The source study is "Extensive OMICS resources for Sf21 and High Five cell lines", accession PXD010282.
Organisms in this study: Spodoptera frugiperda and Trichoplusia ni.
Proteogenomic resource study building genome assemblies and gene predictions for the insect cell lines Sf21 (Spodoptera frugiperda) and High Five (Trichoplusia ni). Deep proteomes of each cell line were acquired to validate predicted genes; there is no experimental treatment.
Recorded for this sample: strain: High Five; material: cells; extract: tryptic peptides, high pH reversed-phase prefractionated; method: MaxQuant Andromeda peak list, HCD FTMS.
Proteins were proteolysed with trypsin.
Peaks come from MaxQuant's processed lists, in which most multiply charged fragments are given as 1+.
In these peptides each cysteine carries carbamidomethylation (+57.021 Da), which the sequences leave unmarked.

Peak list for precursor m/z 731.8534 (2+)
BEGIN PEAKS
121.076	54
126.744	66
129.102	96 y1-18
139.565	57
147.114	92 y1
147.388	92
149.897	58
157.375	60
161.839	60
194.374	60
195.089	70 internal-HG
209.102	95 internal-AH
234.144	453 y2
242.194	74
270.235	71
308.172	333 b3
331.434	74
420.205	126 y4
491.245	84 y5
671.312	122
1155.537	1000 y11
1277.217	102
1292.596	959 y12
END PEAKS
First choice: VAHGSELFMAADSK, strong, 90%
Modifications: none; Precursor mass error: +0.0 ppm; Matched intensity: 78%; Bonds covered: 6 of 13; Neutral mass: 1461.692 Da; Residues whose order the peaks leave open: V1-A2, G4-M9, A11-D12